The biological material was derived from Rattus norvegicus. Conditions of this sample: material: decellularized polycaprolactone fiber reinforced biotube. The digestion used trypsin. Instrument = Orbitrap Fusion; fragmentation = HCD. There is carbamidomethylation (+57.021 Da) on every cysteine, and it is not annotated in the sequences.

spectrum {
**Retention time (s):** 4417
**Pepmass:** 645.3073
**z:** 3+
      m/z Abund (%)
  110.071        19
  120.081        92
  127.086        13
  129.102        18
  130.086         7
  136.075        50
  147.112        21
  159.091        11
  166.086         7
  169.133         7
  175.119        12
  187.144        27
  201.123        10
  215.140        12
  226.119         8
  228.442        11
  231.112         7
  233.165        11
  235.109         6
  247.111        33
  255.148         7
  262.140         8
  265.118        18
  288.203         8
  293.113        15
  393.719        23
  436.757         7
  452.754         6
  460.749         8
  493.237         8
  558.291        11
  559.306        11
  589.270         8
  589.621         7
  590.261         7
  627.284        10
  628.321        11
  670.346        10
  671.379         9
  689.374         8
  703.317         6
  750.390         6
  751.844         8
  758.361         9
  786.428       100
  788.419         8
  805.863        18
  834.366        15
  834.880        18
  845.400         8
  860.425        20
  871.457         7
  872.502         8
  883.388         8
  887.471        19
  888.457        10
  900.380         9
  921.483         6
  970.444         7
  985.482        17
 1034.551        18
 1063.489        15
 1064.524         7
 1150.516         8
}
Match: YESAYGTQFTPCQLLR, 90%
Mods: only the fixed ones
Theoretical neutral mass: 1932.9040 Da
Explained intensity: 40%
Cleavages seen: 7 of 15
Source protein: Trifunctional enzyme subunit alpha, mitochondrial (Hadha, Q64428)
Residues: 736-751
Organism: Rattus norvegicus
Measured neutral mass: 1932.900 Da
Order not fixed by the main ion series: Y1-E2, S3-Q8, C12-L14
Peak assignments: 175.12 = y(1), 288.20 = y(2), 689.37 = y(5), 786.43 = y(6), 393.72 = y(6)^2, 887.47 = y(7), 1034.55 = y(8), 293.11 = b(2), 900.38 = b(8), 265.12 = a(2), 120.08 = Imm-F, 136.08 = Imm-Y